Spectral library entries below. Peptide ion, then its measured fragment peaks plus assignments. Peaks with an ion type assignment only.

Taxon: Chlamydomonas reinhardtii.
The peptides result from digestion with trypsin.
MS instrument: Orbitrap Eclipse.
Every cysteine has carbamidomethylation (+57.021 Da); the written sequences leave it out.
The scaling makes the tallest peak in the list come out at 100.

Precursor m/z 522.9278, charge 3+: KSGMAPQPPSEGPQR
175.119=1 [y1]
226.119=10 [int(PQ)]
286.647=3 [b6^2]
342.163=2 [b7-17^2]
347.138=2 [int(SGMA)]
350.676=7 [b7^2]
376.691=1 [y7-18^2]
385.693=8 [y7^2]
399.203=2 [b8^2]
400.229=2 [y3]
404.197=2 [b4]
425.214=4 [y8-18^2]
434.220=100 [y8^2]
457.222=2 [b5-18]
457.251=8 [y4]
475.233=25 [b5]
546.775=1 [y10^2]
572.286=6 [b6]
586.294=3 [y5]
672.349=2 [a7]
673.326=8 [y6]
682.333=2 [b7-18]
683.317=3 [b7-17]
700.344=50 [b7]
752.368=2 [y7-18]
770.379=35 [y7]
849.421=2 [y8-18]
867.431=39 [y8]
ID confidence: 0.99

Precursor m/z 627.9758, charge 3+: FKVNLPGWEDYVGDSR
159.092=26 [imm(W)]
245.125=9 [y2-17]
262.151=84 [y2]
341.160=18 [int(PGW)]
434.199=100 [y4]
455.297=18 [int(KVNL)]
470.203=19 [int(PGWE)]
533.269=60 [y5]
585.228=18 [int(PGWED)]
602.366=26 [b5]
640.780=21 [y11^2]
641.282=26 [y11^2 M+1]
696.331=35 [y6]
728.443=9 [a7]
756.439=22 [b7]
811.358=73 [y7]
940.402=29 [y8]
1186.591=26 [b10]
ID confidence: 0.99

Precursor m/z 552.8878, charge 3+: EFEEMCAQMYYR
175.119=17 [y1]
338.183=37 [y2]
388.152=23 [b3-18]
496.209=29 [y7^2]
501.246=83 [y3]
517.191=21 [b4-18]
535.203=21 [b4]
561.730=16 [y8^2]
632.287=100 [y4]
760.344=72 [y5]
831.382=39 [y6]
991.410=27 [y7]
ID confidence: 0.99

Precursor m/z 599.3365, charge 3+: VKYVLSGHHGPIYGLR
175.119=3 [y1]
193.097=4 [int(YG-28)]
221.092=2 [int(YG)]
228.170=17 [b2]
235.144=3 [int(YV-28)]
263.139=3 [int(YV)]
345.224=2 [y3]
373.223=2 [b3-18]
391.234=7 [b3]
456.755=10 [y8^2]
508.288=3 [y4]
511.282=2 [b9^2]
525.285=3 [y9^2]
539.792=2 [b10^2]
553.796=4 [y10^2]
566.314=15 [y15^3]
593.332=3 [prec-18^3]
597.312=14 [y11^2]
653.854=24 [y12^2]
694.382=2 [y13-18^2]
703.388=24 [y13^2]
718.424=8 [y6]
775.445=25 [y7]
775.914=8 [y14-18^2]
784.920=100 [y14^2]
848.966=5 [y15^2]
912.504=12 [y8]
1106.585=2 [y10]
1193.615=3 [y11]
1306.699=2 [y12]
ID confidence: 0.99